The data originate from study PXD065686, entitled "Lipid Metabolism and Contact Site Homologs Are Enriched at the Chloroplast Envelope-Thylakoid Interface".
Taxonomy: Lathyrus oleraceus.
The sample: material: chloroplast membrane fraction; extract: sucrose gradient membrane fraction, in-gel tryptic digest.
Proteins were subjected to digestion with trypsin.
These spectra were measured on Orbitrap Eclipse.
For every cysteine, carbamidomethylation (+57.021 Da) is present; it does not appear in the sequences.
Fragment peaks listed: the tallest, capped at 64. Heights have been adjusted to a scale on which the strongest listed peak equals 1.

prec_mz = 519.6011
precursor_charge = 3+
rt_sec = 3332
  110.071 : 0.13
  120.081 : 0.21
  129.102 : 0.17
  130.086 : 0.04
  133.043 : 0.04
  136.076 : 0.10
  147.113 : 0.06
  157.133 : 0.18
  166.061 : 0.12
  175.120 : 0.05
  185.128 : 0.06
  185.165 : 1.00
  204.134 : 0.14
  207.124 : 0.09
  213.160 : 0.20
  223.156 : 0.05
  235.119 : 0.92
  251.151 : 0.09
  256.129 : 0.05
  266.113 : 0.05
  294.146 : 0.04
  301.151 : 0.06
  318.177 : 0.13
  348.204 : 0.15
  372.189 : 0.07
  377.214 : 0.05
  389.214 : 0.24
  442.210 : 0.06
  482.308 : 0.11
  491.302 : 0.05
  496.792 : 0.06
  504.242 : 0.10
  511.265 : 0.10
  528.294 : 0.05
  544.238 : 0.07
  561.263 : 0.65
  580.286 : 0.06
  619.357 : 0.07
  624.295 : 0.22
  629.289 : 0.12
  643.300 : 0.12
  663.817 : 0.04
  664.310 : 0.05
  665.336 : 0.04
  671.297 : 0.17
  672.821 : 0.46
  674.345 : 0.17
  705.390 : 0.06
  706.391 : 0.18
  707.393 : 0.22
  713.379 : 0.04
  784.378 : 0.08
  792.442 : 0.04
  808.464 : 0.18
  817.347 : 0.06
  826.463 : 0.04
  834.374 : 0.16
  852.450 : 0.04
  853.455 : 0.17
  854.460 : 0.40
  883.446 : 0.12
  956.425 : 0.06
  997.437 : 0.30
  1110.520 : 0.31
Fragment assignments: imm(H) at 110.071 | y1-18 at 129.102 | y1-17 at 130.086 | imm(C(cam)) at 133.043 | imm(Y) at 136.076 | y1 at 147.113 | a2 at 185.165 | y2 at 204.134 | internal PH-28 at 207.124 | b2 at 213.160 | internal HL-28 at 223.156 | internal PH at 235.119 | internal HL at 251.151 | y3-17 at 301.151 | y3 at 318.177 | internal PHL at 348.204 | y4-17 at 372.189 | y4 at 389.214 | y5 at 504.242 | internal PHLY at 511.265 | y6-17 at 544.238 | y6 at 561.263 | y11^2 at 624.295 | y12-18^2 at 663.817 | y12-17^2 at 664.310 | internal PHLYC at 671.297 | y12^2 at 672.821 | y7 at 674.345 | internal PHLYCI at 784.378 | y8-17 at 817.347 | y8 at 834.374 | b7 at 883.446 | y9 at 997.437 | y10 at 1110.520
Match: LVPHLYCIGDANGK (very high, 99%)
Theoretical neutral mass: 1555.7817 Da
Matched intensity: 69%